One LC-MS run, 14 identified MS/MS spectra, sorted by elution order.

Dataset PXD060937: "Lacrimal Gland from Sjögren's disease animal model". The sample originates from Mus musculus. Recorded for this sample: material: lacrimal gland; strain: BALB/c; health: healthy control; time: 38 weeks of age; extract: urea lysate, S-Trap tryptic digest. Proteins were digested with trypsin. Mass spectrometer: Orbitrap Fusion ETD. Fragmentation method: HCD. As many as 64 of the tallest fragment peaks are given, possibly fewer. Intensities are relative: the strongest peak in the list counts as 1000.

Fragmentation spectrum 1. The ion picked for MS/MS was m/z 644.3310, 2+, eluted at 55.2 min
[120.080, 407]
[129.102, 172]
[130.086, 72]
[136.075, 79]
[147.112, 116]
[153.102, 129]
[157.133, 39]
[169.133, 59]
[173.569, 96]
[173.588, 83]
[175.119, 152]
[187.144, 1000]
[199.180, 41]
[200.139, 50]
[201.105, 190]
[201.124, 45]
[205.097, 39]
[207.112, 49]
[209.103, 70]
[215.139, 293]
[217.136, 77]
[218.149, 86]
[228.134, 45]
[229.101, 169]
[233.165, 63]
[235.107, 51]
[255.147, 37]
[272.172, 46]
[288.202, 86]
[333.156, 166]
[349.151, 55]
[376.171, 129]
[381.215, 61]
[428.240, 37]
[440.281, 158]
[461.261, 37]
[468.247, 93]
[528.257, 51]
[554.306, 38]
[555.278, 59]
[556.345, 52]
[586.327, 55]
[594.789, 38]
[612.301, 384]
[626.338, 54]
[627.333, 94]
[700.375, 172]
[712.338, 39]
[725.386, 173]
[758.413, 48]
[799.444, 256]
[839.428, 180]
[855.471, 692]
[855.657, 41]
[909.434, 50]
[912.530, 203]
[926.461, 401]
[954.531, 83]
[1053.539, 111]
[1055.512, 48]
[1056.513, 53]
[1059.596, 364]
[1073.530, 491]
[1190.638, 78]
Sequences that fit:
- TLFSNLGSSYAK: 0.99
Mass error: -2.5 ppm
Labelled peaks: imm(F) 120.080, y1-H2O 129.102, y1-NH3 130.086, imm(Y) 136.075, y1 147.112, a2 187.144, y2-H2O 200.139, y2-NH3 201.124, int FS-CO 207.112, b2 215.139, y2 218.149, int NL 228.134, int FS 235.107, int FSN 349.151, y3 381.215, y4 468.247, y5 555.278, y6 612.301, y7 725.386, y8 839.428, y9-NH3 909.434, y9 926.461, y10-H2O 1055.512, y10-H2O 13C 1056.513, y10 1073.530
Probable co-eluting peptide: PMFIVNTNVPR, charge 2, m/z 644.35; its peaks: y1 175.119, b2 229.101, y2 272.172, b3 376.171, y6 700.375, y7 799.444, y8 912.530, y9 1059.596, y10 1190.638

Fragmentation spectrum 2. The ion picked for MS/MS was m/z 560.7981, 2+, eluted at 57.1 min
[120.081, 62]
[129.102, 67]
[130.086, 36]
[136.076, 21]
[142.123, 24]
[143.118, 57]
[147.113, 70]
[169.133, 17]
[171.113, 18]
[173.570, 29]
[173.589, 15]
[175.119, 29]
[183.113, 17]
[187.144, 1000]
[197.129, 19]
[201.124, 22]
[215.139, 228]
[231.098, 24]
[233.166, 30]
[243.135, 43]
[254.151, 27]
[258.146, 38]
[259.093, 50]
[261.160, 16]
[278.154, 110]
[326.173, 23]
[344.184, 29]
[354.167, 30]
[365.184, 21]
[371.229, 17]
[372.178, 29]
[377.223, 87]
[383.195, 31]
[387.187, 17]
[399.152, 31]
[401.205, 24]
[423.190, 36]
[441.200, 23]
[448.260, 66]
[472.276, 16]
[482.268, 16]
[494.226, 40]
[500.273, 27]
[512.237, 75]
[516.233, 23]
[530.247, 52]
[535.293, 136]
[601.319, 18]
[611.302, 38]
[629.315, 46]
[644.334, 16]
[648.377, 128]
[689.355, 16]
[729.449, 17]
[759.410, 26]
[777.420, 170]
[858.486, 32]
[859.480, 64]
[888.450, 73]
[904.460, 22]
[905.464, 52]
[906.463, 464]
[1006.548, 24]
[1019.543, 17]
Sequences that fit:
- TLEELSAVMK: 0.99
Mass error: -2.6 ppm
Labelled peaks: y1-H2O 129.102, y1-NH3 130.086, int AV-CO 143.118, y1 147.113, int AV 171.113, int LS-H2O 183.113, a2 187.144, b2-H2O 197.129, int LS 201.124, b2 215.139, int EE-CO 231.098, int LE 243.135, int SAV 258.146, int EE 259.093, y2 278.154, b3-H2O 326.173, b3 344.184, int LEE-H2O 354.167, int LSAV 371.229, int LEE 372.178, y3 377.223, int ELSA 401.205, y4 448.260, y5 535.293, y6 648.377, y7-H2O 759.410, y7 777.420, y8-H2O 888.450, y8 906.463, y9 1019.543

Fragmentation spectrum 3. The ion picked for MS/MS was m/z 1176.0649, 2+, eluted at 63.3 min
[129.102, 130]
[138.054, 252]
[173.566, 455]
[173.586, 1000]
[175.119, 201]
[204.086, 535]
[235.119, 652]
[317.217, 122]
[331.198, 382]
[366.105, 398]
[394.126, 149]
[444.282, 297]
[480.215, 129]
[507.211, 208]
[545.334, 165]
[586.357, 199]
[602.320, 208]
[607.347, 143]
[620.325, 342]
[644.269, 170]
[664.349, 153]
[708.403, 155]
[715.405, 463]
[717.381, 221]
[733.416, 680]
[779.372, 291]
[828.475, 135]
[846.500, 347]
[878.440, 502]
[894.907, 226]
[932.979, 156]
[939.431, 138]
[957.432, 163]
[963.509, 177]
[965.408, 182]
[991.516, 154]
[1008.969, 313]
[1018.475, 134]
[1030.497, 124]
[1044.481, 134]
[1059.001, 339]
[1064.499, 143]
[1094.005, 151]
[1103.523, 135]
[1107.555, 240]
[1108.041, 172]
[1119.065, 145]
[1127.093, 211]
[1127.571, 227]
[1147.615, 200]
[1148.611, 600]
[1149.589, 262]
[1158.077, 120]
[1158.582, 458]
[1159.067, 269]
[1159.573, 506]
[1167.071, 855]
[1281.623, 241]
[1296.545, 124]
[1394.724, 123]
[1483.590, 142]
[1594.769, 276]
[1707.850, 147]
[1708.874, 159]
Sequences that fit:
- HPC[+45.9877]FIIAEIGQNHQGDIDVAK: 0.90
Mass error: -1.9 ppm
Labelled peaks: y1-H2O 129.102, b2 235.119, y3 317.217, b3-H2O 366.105, int PC[+45.9877]F 394.126, int PC[+45.9877]FI 507.211, y5 545.334, b5 644.269, y7 717.381, b16-H2O²⁺ 894.907, b8-H2O 939.431, b8 957.432, b18-H2O²⁺ 1008.969, y19²⁺ 1059.001, b20-H2O²⁺ 1094.005, y20²⁺ 1107.555, parent-H2O²⁺ 1167.071, y12 1281.623, y13 1394.724, y15 1594.769, y16 1707.850

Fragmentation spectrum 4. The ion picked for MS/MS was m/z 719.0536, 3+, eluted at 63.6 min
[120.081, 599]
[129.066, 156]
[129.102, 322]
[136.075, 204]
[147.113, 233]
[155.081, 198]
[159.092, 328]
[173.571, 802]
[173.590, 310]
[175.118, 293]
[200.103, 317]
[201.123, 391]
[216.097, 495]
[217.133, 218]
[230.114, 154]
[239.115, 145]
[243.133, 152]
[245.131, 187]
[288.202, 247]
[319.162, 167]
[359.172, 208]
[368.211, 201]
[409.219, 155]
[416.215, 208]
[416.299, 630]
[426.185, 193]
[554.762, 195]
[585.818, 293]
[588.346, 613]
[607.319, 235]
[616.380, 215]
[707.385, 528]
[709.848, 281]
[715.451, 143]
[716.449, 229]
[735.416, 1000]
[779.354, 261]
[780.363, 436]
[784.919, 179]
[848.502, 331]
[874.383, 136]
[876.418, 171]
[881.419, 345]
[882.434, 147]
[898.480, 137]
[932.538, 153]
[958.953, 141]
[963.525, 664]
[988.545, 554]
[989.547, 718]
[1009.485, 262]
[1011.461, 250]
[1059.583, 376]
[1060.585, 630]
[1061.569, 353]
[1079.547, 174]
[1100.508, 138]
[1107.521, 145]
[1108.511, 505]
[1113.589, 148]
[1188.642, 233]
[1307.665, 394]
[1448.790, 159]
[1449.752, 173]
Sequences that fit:
- AGAVGTHLPTSSLDIFGDLRK: 0.99
Mass error: -2.0 ppm
Labelled peaks: imm(F) 120.081, b2 129.066, y1-H2O 129.102, y1 147.113, b3 200.103, y6²⁺ 368.211, int GTHL 409.219, y3 416.299, y5 588.346, b8 707.385, y6 735.416, y7 848.502, y8 963.525, y9-NH3 1059.583, b12 1079.547, b14 1307.665, y13 1448.790

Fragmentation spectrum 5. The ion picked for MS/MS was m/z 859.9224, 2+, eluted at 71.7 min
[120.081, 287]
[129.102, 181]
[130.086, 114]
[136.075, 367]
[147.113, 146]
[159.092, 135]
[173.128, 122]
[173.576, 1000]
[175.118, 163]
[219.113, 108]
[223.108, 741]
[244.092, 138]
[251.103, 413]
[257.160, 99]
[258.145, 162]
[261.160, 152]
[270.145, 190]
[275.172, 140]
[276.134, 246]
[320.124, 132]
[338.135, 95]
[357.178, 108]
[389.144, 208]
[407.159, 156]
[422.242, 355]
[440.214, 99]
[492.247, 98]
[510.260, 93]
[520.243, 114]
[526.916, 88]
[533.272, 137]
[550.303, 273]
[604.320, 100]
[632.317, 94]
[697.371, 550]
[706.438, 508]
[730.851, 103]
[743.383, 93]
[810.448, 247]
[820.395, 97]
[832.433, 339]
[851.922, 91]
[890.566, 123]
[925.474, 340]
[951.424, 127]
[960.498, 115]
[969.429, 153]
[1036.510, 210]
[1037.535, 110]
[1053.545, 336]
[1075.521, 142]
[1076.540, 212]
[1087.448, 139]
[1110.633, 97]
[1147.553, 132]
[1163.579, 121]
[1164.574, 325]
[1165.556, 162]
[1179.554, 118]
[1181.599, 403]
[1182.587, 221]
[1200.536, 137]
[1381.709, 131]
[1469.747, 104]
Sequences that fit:
- SYSSLQQDIFQFQK: 0.99
Mass error: -0.5 ppm
Labelled peaks: imm(F) 120.081, y1-H2O 129.102, y1-NH3 130.086, imm(Y) 136.075, y1 147.113, a2 223.108, int QD 244.092, b2 251.103, y2-H2O 257.160, y2-NH3 258.145, int IF 261.160, y2 275.172, int FQ 276.134, b3-H2O 320.124, b3 338.135, int QDI 357.178, b4-H2O 407.159, y3 422.242, b5-H2O 520.243, y4-NH3 533.272, y4 550.303, y5 697.371, y6 810.448, y7 925.474, y8-NH3 1036.510, y8 1053.545, y9-H2O 1163.579, y9-NH3 1164.574, y9 1181.599, y11 1381.709

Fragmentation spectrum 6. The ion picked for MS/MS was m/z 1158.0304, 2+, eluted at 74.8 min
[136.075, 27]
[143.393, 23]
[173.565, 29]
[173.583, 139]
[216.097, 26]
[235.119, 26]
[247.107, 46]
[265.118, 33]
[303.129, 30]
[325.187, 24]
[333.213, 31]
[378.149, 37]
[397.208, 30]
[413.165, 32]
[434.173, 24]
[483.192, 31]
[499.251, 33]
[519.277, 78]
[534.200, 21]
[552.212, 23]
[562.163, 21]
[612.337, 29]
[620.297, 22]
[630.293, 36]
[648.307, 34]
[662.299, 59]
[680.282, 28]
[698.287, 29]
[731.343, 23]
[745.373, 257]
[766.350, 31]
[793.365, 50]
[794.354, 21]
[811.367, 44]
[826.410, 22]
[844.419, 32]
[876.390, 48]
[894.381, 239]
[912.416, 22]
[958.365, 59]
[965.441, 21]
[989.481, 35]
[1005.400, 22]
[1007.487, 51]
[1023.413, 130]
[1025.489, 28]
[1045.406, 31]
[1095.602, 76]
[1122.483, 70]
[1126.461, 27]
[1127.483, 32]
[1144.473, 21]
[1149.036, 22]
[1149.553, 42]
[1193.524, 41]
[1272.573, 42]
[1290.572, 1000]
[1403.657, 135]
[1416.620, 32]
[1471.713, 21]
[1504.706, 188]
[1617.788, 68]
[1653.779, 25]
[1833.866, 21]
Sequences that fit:
- YTMSSQLTLPAVEC[+45.9877]PEGESVK: 0.99
Mass error: -3.0 ppm
Labelled peaks: imm(Y) 136.075, int SQ 216.097, b2-H2O 247.107, b2 265.118, int SSQ 303.129, y3 333.213, b3-H2O 378.149, int PAVE 397.208, int PEGE 413.165, int MSSQ 434.173, b4 483.192, y5 519.277, b5-H2O 552.212, b6 698.287, y7 745.373, b7-H2O 793.365, b7 811.367, y8 894.381, b8 912.416, y9-H2O 1005.400, b9-H2O 1007.487, y9 1023.413, b9 1025.489, y10 1122.483, parent-H2O²⁺ 1149.036, y11 1193.524, y12-H2O 1272.573, y12 1290.572, y13 1403.657, y14 1504.706, y15 1617.788

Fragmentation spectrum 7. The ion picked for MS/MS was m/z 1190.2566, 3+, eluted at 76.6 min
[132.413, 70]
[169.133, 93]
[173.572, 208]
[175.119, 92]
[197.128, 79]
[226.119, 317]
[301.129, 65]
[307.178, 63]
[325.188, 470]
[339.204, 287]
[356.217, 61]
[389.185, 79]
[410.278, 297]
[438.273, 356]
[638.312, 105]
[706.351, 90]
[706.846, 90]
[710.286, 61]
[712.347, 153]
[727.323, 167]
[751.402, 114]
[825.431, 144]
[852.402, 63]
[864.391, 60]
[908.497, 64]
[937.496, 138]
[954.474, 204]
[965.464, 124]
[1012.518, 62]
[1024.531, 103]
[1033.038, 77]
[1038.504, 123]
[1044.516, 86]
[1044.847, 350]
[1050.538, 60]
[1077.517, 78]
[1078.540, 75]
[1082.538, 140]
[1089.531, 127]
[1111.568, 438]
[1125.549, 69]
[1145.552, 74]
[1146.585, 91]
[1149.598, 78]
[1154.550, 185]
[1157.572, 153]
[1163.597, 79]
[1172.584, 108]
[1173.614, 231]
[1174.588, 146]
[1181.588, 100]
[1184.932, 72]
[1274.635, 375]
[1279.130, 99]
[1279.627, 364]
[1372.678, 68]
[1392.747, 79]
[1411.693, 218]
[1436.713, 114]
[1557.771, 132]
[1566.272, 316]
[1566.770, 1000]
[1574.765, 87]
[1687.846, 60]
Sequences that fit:
- VPQIPYGASVHIEPYTELYHYSSSVITSSSTR: 0.99
Mass error: -1.2 ppm
Labelled peaks: a2 169.133, y1 175.119, b2 197.128, b3-H2O 307.178, b3 325.188, int PQI 339.204, int PYGA 389.185, a4 410.278, b4 438.273, y6 638.312, y13²⁺ 706.351, y13²⁺ 13C 706.846, y7 751.402, y9 937.496, y10 1024.531, y19²⁺ 1089.531, y11 1111.568, y20-NH3²⁺ 1145.552, b11 1149.598, y12 1274.635, y22²⁺ 1279.130, y13 1411.693, y28-NH3²⁺ 1557.771, y28²⁺ 1566.272, y28²⁺ 13C 1566.770, y14 1574.765, y15 1687.846

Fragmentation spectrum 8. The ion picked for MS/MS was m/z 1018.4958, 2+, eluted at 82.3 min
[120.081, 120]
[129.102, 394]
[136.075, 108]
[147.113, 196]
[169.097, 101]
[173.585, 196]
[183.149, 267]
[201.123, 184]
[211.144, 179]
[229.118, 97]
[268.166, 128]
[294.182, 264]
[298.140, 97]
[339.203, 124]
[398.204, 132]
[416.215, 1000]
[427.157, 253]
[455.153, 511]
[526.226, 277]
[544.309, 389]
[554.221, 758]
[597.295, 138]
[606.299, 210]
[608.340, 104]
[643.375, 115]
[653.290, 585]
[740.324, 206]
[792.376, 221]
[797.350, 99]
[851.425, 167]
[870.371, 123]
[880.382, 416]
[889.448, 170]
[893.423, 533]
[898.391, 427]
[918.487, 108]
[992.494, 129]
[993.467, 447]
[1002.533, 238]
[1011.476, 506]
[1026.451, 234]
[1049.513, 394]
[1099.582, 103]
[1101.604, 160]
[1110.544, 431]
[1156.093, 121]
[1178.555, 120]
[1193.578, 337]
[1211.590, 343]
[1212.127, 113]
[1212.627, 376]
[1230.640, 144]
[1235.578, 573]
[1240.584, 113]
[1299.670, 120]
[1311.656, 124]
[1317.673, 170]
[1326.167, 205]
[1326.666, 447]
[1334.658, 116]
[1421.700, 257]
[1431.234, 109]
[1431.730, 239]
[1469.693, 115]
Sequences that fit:
- DIPLQSAATLGVNPC[+45.9877]TAYR: 0.90
Mass error: -4.7 ppm
Labelled peaks: imm(Y) 136.075, a2 201.123, b2 229.118, y7 870.371, y9 1026.451, y11 1240.584, y14 1469.693

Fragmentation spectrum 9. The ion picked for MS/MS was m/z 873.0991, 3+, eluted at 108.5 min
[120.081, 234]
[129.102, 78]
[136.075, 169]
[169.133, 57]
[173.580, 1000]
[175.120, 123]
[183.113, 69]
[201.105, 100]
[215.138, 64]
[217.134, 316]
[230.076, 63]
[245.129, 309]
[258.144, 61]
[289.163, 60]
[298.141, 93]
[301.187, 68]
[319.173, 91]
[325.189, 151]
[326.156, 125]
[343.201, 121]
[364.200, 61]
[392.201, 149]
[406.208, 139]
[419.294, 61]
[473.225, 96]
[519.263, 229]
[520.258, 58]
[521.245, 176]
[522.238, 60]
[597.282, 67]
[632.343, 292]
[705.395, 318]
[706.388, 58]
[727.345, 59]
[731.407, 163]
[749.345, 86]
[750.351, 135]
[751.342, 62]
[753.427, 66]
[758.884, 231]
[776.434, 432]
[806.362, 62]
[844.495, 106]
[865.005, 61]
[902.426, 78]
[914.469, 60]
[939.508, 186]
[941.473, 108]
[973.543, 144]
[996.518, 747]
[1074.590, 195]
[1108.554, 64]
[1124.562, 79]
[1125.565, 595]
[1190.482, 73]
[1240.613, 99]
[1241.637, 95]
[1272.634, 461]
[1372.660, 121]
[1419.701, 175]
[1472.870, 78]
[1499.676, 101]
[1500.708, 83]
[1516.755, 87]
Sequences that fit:
- LTQLPEAIGDC[+45.9877]ENLTELVLTENR: 0.90
Mass error: -0.8 ppm
Labelled peaks: y1 175.120, b2 215.138, y2 289.163, b3-H2O 325.189, b3 343.201, y4 519.263, y5 632.343, y6 731.407, b7 753.427, y7 844.495, y8 973.543, y9 1074.590

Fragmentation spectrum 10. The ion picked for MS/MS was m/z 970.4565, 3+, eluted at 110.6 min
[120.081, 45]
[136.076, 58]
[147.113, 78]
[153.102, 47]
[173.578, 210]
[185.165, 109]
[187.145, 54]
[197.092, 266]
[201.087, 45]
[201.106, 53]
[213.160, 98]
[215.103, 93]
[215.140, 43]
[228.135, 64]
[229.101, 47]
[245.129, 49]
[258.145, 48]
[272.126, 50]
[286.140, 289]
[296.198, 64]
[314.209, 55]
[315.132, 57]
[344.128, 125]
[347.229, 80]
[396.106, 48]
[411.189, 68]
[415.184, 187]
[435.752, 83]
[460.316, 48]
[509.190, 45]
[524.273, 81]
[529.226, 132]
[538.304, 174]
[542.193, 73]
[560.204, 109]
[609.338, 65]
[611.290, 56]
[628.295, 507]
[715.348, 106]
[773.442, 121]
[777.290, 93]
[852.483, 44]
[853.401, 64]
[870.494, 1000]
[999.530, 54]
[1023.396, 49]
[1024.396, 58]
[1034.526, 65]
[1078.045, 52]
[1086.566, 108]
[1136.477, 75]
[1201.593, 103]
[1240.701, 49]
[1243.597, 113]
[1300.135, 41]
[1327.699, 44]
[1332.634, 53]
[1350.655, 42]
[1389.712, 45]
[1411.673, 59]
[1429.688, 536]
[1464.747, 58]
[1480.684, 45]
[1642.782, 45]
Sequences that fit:
- [+42.0106]-TAAENVC[+45.9877]YTLINVPMDSEPPSEISLK: 0.99
Mass error: -2.3 ppm
Labelled peaks: imm(Y) 136.076, y1 147.113, int TL-CO 187.145, b2-H2O 197.092, int AE 201.087, int PM-CO 201.106, b2 215.103, int TL 215.140, int IN 228.135, int PM 229.101, a3 258.145, int AAE 272.126, b3 286.140, int ISL-H2O 296.198, int ISL 314.209, int AEN 315.132, int PMD 344.128, y3 347.229, int SEPP 411.189, b4 415.184, y8²⁺ 435.752, y4 460.316, int PPSEI 524.273, b5 529.226, int PMDSE 560.204, b6 628.295, y13²⁺ 715.348, y7 773.442, b7 777.290, y8-H2O 852.483, y8 870.494, y9 999.530, b9-H2O 1023.396, b9-H2O 13C 1024.396, y10 1086.566, b10-H2O 1136.477, y11 1201.593, y12 1332.634, y13-H2O 1411.673, y13 1429.688, b13 1480.684

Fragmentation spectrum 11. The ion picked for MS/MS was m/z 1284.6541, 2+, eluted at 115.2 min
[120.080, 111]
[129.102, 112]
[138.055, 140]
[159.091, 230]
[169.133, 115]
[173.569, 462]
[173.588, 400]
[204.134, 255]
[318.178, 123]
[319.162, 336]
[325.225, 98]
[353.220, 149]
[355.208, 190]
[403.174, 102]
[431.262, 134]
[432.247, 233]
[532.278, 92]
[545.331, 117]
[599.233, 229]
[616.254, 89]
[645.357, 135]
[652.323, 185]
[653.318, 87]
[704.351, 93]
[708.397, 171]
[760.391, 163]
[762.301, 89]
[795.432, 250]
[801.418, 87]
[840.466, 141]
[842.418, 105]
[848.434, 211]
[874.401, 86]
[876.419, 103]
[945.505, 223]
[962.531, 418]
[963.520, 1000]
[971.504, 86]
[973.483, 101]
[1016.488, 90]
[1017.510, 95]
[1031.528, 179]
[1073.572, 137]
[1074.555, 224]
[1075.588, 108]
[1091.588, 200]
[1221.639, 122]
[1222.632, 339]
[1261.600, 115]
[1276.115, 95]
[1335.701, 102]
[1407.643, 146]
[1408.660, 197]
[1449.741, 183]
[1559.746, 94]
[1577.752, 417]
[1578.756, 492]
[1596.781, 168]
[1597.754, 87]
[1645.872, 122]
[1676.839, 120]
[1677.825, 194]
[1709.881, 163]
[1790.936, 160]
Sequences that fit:
- FSWSPVGVLM[+15.9949]NIMQPASYLLNGK: 0.90
Mass error: +0.8 ppm
Labelled peaks: imm(F) 120.080, y1-H2O 129.102, imm(W) 159.091, y2 204.134, y3 318.178, int PVGV 353.220, b3-H2O 403.174, y4 431.262, int PASYL 532.278, int PASYLL 645.357, b6 704.351, b8-H2O 842.418, y9-NH3 945.505, y9 962.531, y10-NH3 1073.572, y20²⁺ 1074.555, y11 1221.639, parent-NH3²⁺ 1276.115, y14-H2O 1577.752, y14-NH3 1578.756, y16-NH3 1790.936

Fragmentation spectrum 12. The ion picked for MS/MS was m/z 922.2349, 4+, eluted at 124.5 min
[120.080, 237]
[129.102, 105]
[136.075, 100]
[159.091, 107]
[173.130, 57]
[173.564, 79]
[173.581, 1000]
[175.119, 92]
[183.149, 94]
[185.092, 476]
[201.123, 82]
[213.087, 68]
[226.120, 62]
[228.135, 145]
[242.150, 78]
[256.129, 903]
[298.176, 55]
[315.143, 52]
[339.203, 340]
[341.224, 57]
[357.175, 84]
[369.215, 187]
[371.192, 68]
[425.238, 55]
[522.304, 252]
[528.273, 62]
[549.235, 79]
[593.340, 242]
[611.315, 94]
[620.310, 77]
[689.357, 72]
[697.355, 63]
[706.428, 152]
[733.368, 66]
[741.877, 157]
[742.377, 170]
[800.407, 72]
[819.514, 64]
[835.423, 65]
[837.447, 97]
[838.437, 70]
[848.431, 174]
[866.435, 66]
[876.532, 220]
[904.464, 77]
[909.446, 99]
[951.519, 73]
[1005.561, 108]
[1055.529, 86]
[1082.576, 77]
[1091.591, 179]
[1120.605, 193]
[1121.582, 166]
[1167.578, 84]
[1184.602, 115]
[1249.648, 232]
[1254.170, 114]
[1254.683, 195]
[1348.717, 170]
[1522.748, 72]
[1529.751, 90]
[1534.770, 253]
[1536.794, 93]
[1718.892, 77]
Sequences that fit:
- [+42.0106]-AAALPLQPSTTASATTTATAVALGEVEDEGLLASLFR: 0.90
Mass error: +0.2 ppm
Labelled peaks: imm(F) 120.080, int SL-CO 173.130, y1 175.119, b2 185.092, int SL 201.123, int QP 226.120, a3 228.135, int LQ 242.150, b3 256.129, int PLQ 339.203, b4 369.215, int ALGE 371.192, y4 522.304, y5 593.340, y6 706.428, y7 819.514, y8 876.532, y9 1005.561, y10 1120.605, y11 1249.648, y12 1348.717, y14 1534.770, y16 1718.892

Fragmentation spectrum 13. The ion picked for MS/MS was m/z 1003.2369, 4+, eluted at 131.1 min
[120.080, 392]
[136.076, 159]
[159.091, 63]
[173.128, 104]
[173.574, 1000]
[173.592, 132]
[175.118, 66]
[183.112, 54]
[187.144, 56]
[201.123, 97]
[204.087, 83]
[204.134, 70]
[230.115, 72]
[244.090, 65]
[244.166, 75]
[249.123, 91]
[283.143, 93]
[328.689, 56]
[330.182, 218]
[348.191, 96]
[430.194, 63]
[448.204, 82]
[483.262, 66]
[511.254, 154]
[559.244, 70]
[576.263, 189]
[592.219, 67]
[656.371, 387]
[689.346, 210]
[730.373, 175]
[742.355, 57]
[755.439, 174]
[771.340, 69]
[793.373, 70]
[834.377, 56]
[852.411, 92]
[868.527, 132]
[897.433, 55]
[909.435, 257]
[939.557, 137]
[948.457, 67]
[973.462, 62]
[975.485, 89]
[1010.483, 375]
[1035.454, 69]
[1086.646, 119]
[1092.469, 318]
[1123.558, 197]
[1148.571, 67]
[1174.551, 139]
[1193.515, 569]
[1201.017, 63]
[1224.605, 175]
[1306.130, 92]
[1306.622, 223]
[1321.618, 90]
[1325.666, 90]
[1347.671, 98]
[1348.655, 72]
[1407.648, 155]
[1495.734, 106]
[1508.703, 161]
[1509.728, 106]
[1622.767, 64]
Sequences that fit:
- TQPVEATDNAFWDQFWADTATSVQDVFALVPAAEIR: 0.90
Mass error: +0.4 ppm
Labelled peaks: imm(F) 120.080, imm(W) 159.091, y1 175.118, b2 230.115, y6²⁺ 328.689, y6 656.371, y7 755.439, y8 868.527, y9 939.557, y10 1086.646, b11 1174.551, y24²⁺ 1325.666

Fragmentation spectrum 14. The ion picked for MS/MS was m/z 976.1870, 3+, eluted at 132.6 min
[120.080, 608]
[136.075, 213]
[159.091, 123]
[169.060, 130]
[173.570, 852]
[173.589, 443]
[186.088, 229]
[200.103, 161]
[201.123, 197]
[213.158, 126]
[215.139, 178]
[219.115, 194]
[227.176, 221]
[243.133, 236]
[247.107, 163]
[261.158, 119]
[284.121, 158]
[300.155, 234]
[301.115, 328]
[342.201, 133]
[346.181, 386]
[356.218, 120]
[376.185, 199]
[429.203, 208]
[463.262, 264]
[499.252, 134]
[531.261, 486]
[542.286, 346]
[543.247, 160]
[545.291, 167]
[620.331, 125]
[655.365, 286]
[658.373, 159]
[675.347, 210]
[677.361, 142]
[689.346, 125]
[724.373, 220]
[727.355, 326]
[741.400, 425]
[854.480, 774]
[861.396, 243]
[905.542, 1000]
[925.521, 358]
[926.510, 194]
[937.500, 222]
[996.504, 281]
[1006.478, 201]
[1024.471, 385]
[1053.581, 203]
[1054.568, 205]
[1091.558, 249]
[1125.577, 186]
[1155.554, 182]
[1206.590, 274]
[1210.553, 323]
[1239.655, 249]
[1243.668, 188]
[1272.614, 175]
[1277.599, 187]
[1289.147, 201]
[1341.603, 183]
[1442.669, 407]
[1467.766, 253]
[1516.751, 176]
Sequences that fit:
- M[+15.9949]VVANPILAQADIDFLLGELELLGQDL: 0.90
Mass error: -0.6 ppm
Labelled peaks: imm(F) 120.080, a2 219.115, b2 247.107, int ADI 300.155, int GQD 301.115, b3 346.181, int LEL 356.218, int IDF 376.185, int GELE 429.203, b5 531.261, y5 545.291, y6 658.373, b7-NH3 724.373, b7 741.400, b8 854.480, b9 925.521, b10 1053.581, b12 1239.655, b14 1467.766